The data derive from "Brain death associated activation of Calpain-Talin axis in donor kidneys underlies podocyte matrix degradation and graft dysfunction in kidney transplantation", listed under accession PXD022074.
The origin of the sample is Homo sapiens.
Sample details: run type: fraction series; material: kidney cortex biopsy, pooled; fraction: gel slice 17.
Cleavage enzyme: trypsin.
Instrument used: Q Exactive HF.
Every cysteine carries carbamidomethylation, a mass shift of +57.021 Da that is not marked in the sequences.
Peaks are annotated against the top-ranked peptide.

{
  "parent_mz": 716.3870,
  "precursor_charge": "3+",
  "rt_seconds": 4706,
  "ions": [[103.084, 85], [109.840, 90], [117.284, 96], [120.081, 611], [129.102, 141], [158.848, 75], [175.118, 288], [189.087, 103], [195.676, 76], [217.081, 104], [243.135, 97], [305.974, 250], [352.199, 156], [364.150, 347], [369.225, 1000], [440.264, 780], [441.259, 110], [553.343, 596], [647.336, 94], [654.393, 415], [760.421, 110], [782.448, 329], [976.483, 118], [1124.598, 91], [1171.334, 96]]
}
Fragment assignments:
- y1 +R, 175.12
- y3 +PP, 369.23
- y4 +A, 440.26
- y5 +L, 553.34
- y6 +T, 654.39
- y7 +Q, 782.45
- b2 +TD, 217.08
- b3 +F, 364.15
- b8, 976.48
- y3-17, 352.20
- a2, 189.09
- internal IE, 243.14
- immonium F, 120.08
Peptide candidates:
1. TDFIKIEEFLEQTLAPPR (99%)
Elemental formula: C99H155N23O30
Theoretical neutral mass: 2146.1310 Da
Mass error: +3.8 ppm
Backbone bonds with an ion: 9 of 17
Organism: Homo sapiens
Order not shown by the fragments: T1-D2, I4-E8, F9-E11